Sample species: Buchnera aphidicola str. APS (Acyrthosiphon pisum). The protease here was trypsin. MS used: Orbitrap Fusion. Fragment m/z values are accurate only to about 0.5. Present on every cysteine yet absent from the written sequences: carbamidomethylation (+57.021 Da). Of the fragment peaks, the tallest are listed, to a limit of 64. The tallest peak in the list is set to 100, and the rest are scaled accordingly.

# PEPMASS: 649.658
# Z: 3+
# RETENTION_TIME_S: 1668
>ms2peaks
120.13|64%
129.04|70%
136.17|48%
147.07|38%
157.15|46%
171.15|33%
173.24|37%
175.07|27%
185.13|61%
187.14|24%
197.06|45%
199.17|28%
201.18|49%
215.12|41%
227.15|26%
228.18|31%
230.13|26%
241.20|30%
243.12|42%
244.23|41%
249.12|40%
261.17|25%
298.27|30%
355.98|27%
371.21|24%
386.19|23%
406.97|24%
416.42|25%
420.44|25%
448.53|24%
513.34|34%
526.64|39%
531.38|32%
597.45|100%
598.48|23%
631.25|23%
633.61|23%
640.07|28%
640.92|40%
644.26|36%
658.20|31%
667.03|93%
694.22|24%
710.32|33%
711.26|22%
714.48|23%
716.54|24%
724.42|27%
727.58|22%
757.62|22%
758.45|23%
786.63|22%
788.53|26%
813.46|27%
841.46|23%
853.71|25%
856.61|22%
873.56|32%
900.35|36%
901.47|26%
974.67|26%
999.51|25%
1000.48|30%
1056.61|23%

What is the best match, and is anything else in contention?
QLEEDPFNTYIANHKK
Reliability: secure
Other contenders: -

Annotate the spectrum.
immonium F	120.13
immonium Y	136.17
y1+	147.07
y6++	355.98
b3+	371.21
y13+++ or y4+	526.64
y5+	597.45
y5+ iso1	598.48
y11++	667.03
y6+	710.32
y12++	724.42
b7-H2O+	841.46
y14++	853.71
y7-NH3+	856.61
y7+	873.56
y8+	974.67
b9-H2O+	1056.61